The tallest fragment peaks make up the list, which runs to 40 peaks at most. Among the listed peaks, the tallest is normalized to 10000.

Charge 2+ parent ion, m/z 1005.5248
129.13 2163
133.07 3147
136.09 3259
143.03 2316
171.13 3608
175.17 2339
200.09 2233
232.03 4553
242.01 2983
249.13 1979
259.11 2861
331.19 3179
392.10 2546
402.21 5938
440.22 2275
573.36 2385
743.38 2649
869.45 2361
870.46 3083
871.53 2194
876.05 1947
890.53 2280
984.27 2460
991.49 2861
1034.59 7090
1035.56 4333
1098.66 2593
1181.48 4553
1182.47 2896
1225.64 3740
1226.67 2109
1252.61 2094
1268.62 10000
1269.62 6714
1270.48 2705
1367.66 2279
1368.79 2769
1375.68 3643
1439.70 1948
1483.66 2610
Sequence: GLAQGTDVSFGSFGLK[Carbamyl]AVGR, probability 90%
Monoisotopic mass: 2009.0330 Da
Precursor mass error: +1.0 ppm
Share of listed intensity explained: 56%
Cleavages seen: 13 of 19
Observed mass: 2009.035 Da
Assignments:
129.13 2163 <unknown>
133.07 3147 <unknown>
136.09 3259 <unknown>
143.03 2316 <a2+>
171.13 3608 <b2+>
175.17 2339 <y1+>
200.09 2233 <unknown>
232.03 4553 <y2+>
242.01 2983 <b3+>
249.13 1979 <unknown>
259.11 2861 <unknown>
331.19 3179 <y3+>
392.10 2546 <unknown>
402.21 5938 <y4+>
440.22 2275 <unknown>
573.36 2385 <y5+>
743.38 2649 <y7+>
869.45 2361 <unknown>
870.46 3083 <unknown>
871.53 2194 <unknown>
876.05 1947 <y17-H2O++>
890.53 2280 <y8+>
984.27 2460 <unknown>
991.49 2861 <unknown>
1034.59 7090 <y10+>
1035.56 4333 <y10+ isotope>
1098.66 2593 <unknown>
1181.48 4553 <y11+>
1182.47 2896 <y11+ isotope>
1225.64 3740 <unknown>
1226.67 2109 <unknown>
1252.61 2094 <unknown>
1268.62 10000 <y12+>
1269.62 6714 <y12+ isotope>
1270.48 2705 <unknown>
1367.66 2279 <y13+>
1368.79 2769 <unknown>
1375.68 3643 <unknown>
1439.70 1948 <unknown>
1483.66 2610 <unknown>

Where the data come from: The protein sample was treated with trypsin for digestion. Fragment spectra were generated by HCD and measured on Orbitrap Fusion. Expect fragment mass errors of up to 0.5 m/z.